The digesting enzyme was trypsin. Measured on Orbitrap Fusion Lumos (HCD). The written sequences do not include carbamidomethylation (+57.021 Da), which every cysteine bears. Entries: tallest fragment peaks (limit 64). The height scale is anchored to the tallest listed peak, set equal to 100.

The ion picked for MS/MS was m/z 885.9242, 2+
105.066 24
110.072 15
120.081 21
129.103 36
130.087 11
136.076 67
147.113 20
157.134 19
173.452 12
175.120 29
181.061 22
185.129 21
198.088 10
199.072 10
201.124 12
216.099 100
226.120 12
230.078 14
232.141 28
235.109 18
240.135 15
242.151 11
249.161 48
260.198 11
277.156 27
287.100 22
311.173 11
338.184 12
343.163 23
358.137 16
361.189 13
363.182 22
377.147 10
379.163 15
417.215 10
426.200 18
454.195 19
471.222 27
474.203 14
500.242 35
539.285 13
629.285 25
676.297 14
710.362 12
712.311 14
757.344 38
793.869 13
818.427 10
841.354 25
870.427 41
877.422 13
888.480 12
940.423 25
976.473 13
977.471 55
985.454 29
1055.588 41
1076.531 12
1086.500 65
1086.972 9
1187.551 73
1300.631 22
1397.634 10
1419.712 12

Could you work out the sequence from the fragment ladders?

A precursor at m/z 885.9242 with charge 2+ means a neutral mass of 1769.834 Da.

Start at 19.018 (water plus a proton) and follow the y series from the C-terminus:
y1 175.120: +156.102 = R
y2 232.141: +57.021 = G
y3 363.182: +131.041 = M
y4 500.242: +137.060 = H
y5 629.285: +129.043 = E
y6 757.344: +128.059 = Q
y7 870.427: +113.083 = L/I
y8 985.454: +115.027 = D
y9 1086.500: +101.046 = T
y10 1187.551: +101.051 = T
y11 1300.631: +113.080 = L/I
From the final y ion to the whole peptide (MH+): 470.21 = residues not identified by this step

Here is the b series, read from the N-terminus and starting from a proton (1.007):
b2 185.129: +184.122 = tentatively A + L/I, order unknown
b3 242.151: +57.022 = G
b5 471.222: +229.071 = tentatively D + N, order unknown

That gives [gap 184.122]G[gap 229.071]LTTDLQEHMGR; these steps do not settle the rest. Read L as L or I.

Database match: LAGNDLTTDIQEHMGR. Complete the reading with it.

184.122: LA, 184.121 by calculation
229.071: ND, 229.070 by calculation
Calculated mass 1769.837 Da; observed 1769.834 Da.

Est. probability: 0.99
Assigned peaks:
110.07	imm(H)
157.13	a2
175.12	y1
185.13	b2
232.14	y2
242.15	b3
287.10	int GND
338.18	b4-H2O
343.16	int NDL
358.14	int AGND
363.18	y3
454.20	b5-NH3
471.22	b5
500.24	y4
629.29	y5
757.34	y6
793.87	y14 2+
870.43	y7
877.42	parent-NH3 2+
985.45	y8
1086.50	y9
1187.55	y10
1300.63	y11